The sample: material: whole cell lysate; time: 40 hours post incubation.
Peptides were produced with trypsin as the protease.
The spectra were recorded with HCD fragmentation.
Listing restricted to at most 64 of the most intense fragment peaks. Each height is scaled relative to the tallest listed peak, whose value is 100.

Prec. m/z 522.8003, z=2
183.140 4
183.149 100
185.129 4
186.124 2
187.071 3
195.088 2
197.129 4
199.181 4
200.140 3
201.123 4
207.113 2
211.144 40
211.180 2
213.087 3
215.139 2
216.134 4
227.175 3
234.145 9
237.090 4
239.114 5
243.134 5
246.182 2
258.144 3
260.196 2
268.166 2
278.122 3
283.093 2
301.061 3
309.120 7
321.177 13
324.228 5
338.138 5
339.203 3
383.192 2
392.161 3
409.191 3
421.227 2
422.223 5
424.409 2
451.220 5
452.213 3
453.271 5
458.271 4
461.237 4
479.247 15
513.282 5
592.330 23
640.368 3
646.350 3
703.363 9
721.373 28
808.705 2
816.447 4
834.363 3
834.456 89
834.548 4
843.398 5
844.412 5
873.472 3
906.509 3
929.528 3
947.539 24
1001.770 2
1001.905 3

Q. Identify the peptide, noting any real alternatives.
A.
1. PIIELGTSSK, 99%

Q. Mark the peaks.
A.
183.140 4 n/a
183.149 100 a2+
185.129 4 n/a
186.124 2 n/a
187.071 3 n/a
195.088 2 n/a
197.129 4 n/a
199.181 4 II-CO internal
200.140 3 n/a
201.123 4 n/a
207.113 2 n/a
211.144 40 b2+
211.180 2 n/a
213.087 3 n/a
215.139 2 IE-CO internal
216.134 4 y2-H2O+
227.175 3 II internal
234.145 9 y2+
237.090 4 n/a
239.114 5 n/a
243.134 5 IE internal
246.182 2 n/a
258.144 3 n/a
260.196 2 n/a
268.166 2 n/a
278.122 3 n/a
283.093 2 n/a
301.061 3 n/a
309.120 7 n/a
321.177 13 y3+
324.228 5 b3+
338.138 5 n/a
339.203 3 n/a
383.192 2 n/a
392.161 3 n/a
409.191 3 n/a
421.227 2 n/a
422.223 5 y4+
424.409 2 n/a
451.220 5 n/a
452.213 3 n/a
453.271 5 b4+
458.271 4 n/a
461.237 4 y5-H2O+
479.247 15 y5+
513.282 5 n/a
592.330 23 y6+
640.368 3 n/a
646.350 3 n/a
703.363 9 y7-H2O+
721.373 28 y7+
808.705 2 n/a
816.447 4 y8-H2O+
834.363 3 n/a
834.456 89 y8+
834.548 4 n/a
843.398 5 n/a
844.412 5 n/a
873.472 3 n/a
906.509 3 n/a
929.528 3 y9-H2O+
947.539 24 y9+
1001.770 2 n/a
1001.905 3 n/a

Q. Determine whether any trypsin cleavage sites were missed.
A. No missed cleavages.